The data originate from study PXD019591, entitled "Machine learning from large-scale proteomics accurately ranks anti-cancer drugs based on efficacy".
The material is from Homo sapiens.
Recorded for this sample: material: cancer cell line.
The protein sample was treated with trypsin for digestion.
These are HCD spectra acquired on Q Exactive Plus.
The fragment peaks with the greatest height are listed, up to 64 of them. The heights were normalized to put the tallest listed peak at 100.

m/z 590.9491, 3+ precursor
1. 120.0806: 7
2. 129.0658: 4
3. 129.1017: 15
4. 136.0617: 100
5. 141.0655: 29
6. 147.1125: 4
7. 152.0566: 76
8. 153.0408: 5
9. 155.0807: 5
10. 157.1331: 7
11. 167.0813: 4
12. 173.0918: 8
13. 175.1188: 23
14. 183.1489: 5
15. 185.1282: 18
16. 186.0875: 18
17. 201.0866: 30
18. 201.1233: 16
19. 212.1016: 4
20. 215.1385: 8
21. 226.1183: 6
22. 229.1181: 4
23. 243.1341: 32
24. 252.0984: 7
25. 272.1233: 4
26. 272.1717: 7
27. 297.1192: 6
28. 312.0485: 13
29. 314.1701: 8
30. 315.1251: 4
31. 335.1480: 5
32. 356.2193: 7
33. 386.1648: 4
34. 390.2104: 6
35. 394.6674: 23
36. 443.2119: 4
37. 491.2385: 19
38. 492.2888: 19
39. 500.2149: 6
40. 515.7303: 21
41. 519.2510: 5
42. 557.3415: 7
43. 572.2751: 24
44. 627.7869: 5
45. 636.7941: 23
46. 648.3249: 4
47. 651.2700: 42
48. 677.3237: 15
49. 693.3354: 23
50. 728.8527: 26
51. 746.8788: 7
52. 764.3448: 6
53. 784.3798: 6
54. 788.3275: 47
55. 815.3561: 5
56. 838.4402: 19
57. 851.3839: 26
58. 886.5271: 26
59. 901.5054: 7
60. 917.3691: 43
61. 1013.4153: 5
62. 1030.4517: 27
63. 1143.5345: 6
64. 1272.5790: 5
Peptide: GGAEALELLEHC(cam)GVC(cam)R [99%]
Molecular formula: C72H119N23O25S2
Calculated monoisotopic mass: 1769.8189 Da
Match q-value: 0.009
Species: Homo sapiens
Neutral mass: 1769.825 Da
Order not shown by the fragments: G1-A3, G13-V14
Annotated peaks: 129.0658 [internal-GA]; 157.1331 [internal-AL-CO]; 173.0918 [internal-AE-CO]; 175.1188 [y1]; 185.1282 [internal-AL]; 186.0875 [b3]; 201.0866 [internal-AE]; 215.1385 [internal-LE-CO]; 243.1341 [internal-LE]; 272.1233 [internal-AEA]; 297.1192 [b4-H2O]; 314.1701 [internal-EAL]; 315.1251 [b4]; 335.1480 [y2]; 356.2193 [internal-LEL]; 386.1648 [b5]; 394.6674 [y6 2+]; 443.2119 [internal-EALE]; 491.2385 [y4]; 515.7303 [y8 2+]; 572.2751 [y9 2+]; 627.7869 [y10-H2O 2+]; 636.7941 [y10 2+]; 651.2700 [y5]; 693.3354 [y11 2+]; 728.8527 [y12 2+]; 788.3275 [y6]; 917.3691 [y7]; 1030.4517 [y8]; 1143.5345 [y9]; 1272.5790 [y10]